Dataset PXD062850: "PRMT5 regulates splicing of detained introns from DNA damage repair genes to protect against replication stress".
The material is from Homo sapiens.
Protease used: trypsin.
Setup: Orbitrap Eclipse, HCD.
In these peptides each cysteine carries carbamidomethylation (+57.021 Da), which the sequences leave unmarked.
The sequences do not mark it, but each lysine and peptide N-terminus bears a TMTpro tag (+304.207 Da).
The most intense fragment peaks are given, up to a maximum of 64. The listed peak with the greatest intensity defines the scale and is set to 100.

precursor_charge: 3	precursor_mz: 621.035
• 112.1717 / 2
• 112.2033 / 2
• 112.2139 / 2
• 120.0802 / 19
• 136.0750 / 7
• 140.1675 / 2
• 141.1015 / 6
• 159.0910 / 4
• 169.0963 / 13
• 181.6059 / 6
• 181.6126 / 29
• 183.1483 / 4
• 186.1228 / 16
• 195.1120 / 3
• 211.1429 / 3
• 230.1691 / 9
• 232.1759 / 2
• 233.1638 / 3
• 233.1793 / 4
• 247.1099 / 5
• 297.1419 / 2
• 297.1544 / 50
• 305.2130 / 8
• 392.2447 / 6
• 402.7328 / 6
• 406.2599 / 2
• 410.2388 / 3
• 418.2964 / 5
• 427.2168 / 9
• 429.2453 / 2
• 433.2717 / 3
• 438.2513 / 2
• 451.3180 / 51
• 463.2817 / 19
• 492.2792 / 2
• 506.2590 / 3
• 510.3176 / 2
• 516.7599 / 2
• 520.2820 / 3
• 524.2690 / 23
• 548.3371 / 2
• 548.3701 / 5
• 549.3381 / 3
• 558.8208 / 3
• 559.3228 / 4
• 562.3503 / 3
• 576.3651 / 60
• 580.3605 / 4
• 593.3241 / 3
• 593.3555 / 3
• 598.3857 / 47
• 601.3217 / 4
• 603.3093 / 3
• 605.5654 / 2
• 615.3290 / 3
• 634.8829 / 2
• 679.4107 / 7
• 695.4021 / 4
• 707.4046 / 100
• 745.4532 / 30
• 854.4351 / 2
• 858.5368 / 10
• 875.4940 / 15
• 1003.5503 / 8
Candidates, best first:
#1 SALMPAQLFFK (high)
Modified residues: only the fixed ones | Monoisotopic mass: 1860.0829 Da | Backbone bonds with an ion: 9 of 10 | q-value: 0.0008 | Source protein: Phosphatidylinositol 3-kinase catalytic subunit type 3 (PIK3C3, Q8NEB9) | Protein's organism: Homo sapiens
Fragment annotation: 120.0802 = Imm-F, 141.1015 = PA-CO internal, 169.0963 = PA internal, 297.1544 = PAQ internal, 305.2130 = tag ion, 392.2447 = b1, 410.2388 = PAQL internal, 429.2453 = y8+++, 451.3180 = y1, 463.2817 = b2, 548.3701 = a3, 576.3651 = b3, 598.3857 = y2, 679.4107 = a4, 707.4046 = b4, 745.4532 = y3, 858.5368 = y4, 875.4940 = b6, 1003.5503 = b7